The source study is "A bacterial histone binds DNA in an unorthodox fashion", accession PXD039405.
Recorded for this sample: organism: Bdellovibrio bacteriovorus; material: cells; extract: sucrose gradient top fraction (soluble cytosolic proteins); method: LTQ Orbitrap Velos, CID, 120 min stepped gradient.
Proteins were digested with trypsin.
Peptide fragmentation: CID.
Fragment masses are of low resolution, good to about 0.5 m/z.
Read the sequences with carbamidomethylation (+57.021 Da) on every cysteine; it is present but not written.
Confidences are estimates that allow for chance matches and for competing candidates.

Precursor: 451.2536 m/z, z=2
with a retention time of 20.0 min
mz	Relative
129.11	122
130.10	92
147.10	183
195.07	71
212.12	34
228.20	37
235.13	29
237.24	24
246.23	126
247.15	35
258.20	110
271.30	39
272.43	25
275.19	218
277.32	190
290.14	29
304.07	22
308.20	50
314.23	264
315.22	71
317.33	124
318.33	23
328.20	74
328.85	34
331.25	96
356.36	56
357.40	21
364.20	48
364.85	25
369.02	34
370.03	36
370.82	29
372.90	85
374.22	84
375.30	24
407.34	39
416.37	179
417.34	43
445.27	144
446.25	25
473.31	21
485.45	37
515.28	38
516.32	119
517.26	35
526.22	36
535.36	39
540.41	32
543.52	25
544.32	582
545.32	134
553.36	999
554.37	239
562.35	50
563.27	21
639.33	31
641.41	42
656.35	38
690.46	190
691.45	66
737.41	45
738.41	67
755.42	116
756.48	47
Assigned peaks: 147.10: y1 +K; 246.23: y2 +V; 317.33: y3 +A; 416.37: y4 +V; 553.36: y5 +H; 277.32: y5++; 690.46: y6 +H; 212.12: b2 +NP; 656.35: b6; 755.42: b7 +V; 129.11: y1-H2O; 228.20: y2-H2O; 195.07: b2-NH3; 331.25: b3-H2O; 639.33: b6-NH3; 737.41: b7-H2O; 738.41: b7-NH3; 417.34: y4 isotope; 554.37: y5 isotope; 691.45: y6 isotope; 756.48: b7 isotope
Candidate peptides: {"NPHHVAVK": "very high, 99%"}
Theoretical neutral mass: 900.4930 Da | Backbone bonds with an ion: 6 of 7 | Protein: Long-chain fatty-acid-CoA ligase (Bd3149, Q6MIK6) | Residues: 18-25